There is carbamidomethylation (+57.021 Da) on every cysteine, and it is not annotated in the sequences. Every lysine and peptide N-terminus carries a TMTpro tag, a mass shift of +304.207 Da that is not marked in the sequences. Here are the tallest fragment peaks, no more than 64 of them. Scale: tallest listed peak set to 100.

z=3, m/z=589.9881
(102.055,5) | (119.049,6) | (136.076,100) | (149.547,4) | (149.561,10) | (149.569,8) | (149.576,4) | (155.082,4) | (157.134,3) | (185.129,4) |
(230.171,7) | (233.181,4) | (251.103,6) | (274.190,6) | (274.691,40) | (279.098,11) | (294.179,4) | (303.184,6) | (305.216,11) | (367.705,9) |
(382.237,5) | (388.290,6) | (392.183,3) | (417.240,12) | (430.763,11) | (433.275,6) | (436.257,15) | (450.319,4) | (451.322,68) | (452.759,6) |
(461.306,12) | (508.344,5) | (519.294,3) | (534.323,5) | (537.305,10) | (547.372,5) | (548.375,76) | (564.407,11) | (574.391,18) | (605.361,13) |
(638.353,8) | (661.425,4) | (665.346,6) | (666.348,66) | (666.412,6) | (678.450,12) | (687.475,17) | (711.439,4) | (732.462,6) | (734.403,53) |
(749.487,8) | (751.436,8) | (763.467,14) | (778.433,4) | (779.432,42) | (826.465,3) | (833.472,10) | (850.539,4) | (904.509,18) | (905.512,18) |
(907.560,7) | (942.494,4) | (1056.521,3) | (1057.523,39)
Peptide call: MTELYDYPK (prob. 0.99)
Chemical formula: C69[13C]14H128N12[15N]4O23S | Monoisotopic mass: 1766.9410 Da | Intensity explained: 57% | Cleavages seen: 8 of 8 | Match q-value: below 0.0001 | Precursor neutral mass: 1766.942 Da
Fragment annotation:
- y(1), 451.322
- y(2), 548.375
- y(2) 2+, 274.691
- y(3), 711.439
- y(4), 826.465
- b(1), 436.257
- b(2), 537.305
- b(3), 666.348
- b(4), 779.432
- b(5), 942.494
- b(6), 1057.523
- b(2)-H2O, 519.294
- a(3), 638.353
- a(4), 751.436
- int. YD-CO, 251.103
- int. YD, 279.098
- int. LYD, 392.183
- immonium E, 102.055
- immonium Y, 136.076
- whole tag, 305.216
Apparently also in the isolation window: QTAEVALANLK/3 at m/z 589.36, with b(2) 534.323, y(2) 564.407, b(3) 605.361, y(3) 678.450, b(4) 734.403, y(4) 749.487, b(5) 833.472, b(6) 904.509

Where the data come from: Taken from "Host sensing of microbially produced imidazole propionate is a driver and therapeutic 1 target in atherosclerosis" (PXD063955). Taxonomy: Mus musculus. The protease used was trypsin. Mass spectrometer Orbitrap Fusion, fragmentation HCD.